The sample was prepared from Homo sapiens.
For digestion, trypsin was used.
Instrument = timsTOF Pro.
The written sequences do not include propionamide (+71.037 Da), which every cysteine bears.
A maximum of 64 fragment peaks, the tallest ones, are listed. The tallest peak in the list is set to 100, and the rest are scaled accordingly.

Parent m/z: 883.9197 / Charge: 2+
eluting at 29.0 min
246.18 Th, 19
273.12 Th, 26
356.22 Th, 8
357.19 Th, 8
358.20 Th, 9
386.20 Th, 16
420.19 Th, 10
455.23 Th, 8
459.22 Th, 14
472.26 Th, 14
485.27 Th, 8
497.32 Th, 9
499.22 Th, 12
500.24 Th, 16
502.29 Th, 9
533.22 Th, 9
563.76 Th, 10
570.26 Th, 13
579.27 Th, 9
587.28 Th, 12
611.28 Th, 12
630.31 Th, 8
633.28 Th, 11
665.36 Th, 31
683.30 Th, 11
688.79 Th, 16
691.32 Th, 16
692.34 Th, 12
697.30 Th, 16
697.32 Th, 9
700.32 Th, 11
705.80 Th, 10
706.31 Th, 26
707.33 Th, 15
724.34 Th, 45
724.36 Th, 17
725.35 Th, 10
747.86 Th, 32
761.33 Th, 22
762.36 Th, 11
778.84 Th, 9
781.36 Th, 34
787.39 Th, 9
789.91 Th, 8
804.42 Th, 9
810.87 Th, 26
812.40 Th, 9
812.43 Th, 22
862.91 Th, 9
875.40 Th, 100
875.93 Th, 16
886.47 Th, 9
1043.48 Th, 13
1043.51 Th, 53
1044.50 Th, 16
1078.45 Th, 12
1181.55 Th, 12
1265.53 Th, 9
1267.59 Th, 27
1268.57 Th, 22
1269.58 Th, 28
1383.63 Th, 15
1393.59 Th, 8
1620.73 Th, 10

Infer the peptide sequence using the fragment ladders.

The neutral mass is 1765.825 Da for the 2+ precursor at m/z 883.9197.

y ladder from the C-terminus, baseline water + proton = 19.018:
y2 246.18: +227.16 = possibly K + V
y4 502.29: +256.11 = a gap consistent with Q + Q
y5 665.36: +163.07 = Y
y6 812.43: +147.07 = F
y8 1043.51: +231.08 = possibly C(+71.04) + G
y10 1267.59: +224.08 = possibly H + S
The last y ion falls 499.24 short of MH+, which corresponds to an unresolved gap

b series, read from the N-terminus, beginning at a proton (1.007):
b? 273.12: +272.11 = an unresolved gap
b? 386.20: +113.08 = L/I
b? 500.24: +114.04 = N
b? 587.28: +87.04 = S
b? 724.34: +137.06 = H
b? 781.36: +57.02 = G
b? 1265.53: +484.17 = an unresolved gap
b? 1393.59: +128.06 = Q
b? 1620.73: +227.14 = possibly A + R, or L/I + N, or Q + V
Last b ion to MH+ minus water: 128.09 = K

b 781.36 plus y 812.43 differs from the neutral mass plus two protons by 174.05 = C(+71.04)
b 1393.59 plus y 246.18 differs from the neutral mass plus two protons by 128.07 = Q
b 1620.73 plus y 246.18 differs from the neutral mass plus two protons by 99.07 = V

From these steps alone: [272.11 Da]LNSHGCFYQQVK. Each L may be isoleucine.

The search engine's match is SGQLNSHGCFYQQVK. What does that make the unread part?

The gap of 272.11 is SGQ, calculated 272.112.
The whole peptide comes to 1765.821 Da, against 1765.825 measured.

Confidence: confident, 99%
Peak identities:
246.18  y2
273.12  b3
386.20  b4
485.27  y4-17
500.24  b5
502.29  y4
570.26  b6-17
587.28  b6
633.28  b11^2+
665.36  y5
688.79  b12-17^2+
691.32  y11^2+
697.30  b12^2+
706.31  b7-18
724.34  b7
747.86  y12^2+
761.33  b13^2+
781.36  b8
810.87  b14^2+
812.43  y6
875.40  prec-17^2+
1043.51  y8
1265.53  b11
1267.59  y10
1393.59  b12
1620.73  b14